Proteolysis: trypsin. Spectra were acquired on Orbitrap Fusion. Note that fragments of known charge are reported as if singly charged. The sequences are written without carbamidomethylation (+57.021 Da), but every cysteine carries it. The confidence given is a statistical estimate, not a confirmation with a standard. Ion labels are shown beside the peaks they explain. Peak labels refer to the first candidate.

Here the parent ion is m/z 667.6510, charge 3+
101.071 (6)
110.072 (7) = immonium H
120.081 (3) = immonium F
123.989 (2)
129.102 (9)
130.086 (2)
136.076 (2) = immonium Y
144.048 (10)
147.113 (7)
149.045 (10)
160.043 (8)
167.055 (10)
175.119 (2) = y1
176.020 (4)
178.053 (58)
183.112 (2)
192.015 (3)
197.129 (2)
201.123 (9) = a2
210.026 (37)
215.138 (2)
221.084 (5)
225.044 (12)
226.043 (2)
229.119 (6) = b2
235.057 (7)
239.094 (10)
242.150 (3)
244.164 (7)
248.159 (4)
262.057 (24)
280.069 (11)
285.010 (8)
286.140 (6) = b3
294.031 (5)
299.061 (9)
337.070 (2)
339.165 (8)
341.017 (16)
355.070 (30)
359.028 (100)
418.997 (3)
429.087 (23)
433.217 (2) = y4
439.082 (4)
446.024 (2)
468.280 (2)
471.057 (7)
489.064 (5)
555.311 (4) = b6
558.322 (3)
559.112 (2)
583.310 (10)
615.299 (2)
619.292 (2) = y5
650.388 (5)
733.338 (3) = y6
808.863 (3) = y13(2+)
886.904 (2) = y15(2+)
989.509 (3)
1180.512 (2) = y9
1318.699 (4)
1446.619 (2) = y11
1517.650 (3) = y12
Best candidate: VEGVVAHEYFHNWSGNR
Estimated probability: 90%
Other candidates: -
Mods: none
Elemental formula: C90H125N27O26
Calculated mass: 1999.9289 Da
Bonds covered: 10 of 16
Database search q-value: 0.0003